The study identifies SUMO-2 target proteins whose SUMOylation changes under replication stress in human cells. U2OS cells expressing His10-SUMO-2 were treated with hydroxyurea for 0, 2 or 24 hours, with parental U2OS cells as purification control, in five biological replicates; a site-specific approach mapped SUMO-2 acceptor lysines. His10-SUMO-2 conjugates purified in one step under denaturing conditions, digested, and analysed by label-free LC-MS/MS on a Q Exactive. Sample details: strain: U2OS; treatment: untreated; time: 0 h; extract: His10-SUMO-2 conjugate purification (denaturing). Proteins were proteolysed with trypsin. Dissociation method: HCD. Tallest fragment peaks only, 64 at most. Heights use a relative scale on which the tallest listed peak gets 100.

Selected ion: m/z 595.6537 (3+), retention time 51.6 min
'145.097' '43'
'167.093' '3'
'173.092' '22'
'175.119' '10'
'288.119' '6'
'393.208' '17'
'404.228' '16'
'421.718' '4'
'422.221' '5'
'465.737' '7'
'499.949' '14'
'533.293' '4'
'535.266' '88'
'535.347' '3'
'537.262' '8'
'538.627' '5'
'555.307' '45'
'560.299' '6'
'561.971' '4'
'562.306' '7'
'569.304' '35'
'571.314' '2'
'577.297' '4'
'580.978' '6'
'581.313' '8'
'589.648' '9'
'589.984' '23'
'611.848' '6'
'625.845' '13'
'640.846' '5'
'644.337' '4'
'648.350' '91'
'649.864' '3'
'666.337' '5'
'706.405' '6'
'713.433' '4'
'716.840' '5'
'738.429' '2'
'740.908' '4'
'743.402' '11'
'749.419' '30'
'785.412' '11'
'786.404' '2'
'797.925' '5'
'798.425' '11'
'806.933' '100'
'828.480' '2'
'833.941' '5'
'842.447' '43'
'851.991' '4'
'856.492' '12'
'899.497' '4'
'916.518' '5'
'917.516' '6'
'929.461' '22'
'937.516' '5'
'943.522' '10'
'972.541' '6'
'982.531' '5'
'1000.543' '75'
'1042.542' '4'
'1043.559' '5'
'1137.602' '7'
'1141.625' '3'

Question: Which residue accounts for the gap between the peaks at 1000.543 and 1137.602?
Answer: Observed 137.059, residue mass 137.059, matched to histidine (H).

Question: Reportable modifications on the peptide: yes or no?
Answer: No modification to report.

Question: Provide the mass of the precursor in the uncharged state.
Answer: A neutral mass of 1783.939 Da follows from (m/z − 1.00728) × 3.

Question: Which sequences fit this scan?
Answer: TADSLRVLSGHLMQTR
Est. probability: 99%
Close rivals: nothing close

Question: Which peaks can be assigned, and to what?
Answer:
145.097 → a2
173.092 → b2
175.119 → y1
288.119 → b3
393.208 → y6(2+)
404.228 → y3
421.718 → y7(2+)
499.949 → y13(3+)
535.266 → y4
560.299 → b11-H2O(2+)
561.971 → y15(3+)
562.306 → y10-H2O(2+)
569.304 → b11(2+)
571.314 → y10(2+)
589.648 → precursor-H2O(3+)
589.984 → precursor-NH3(3+)
625.845 → b12(2+)
640.846 → y11-NH3(2+)
644.337 → b6
648.350 → y5
740.908 → y13-NH3(2+)
743.402 → b7
749.419 → y13(2+)
785.412 → y6
797.925 → y14-H2O(2+)
798.425 → y14-NH3(2+)
806.933 → y14(2+)
833.941 → y15-NH3(2+)
842.447 → y15(2+)
856.492 → b8
929.461 → y8
943.522 → b9
972.541 → a10
982.531 → b10-H2O
1000.543 → b10
1042.542 → y9
1137.602 → b11
1141.625 → y10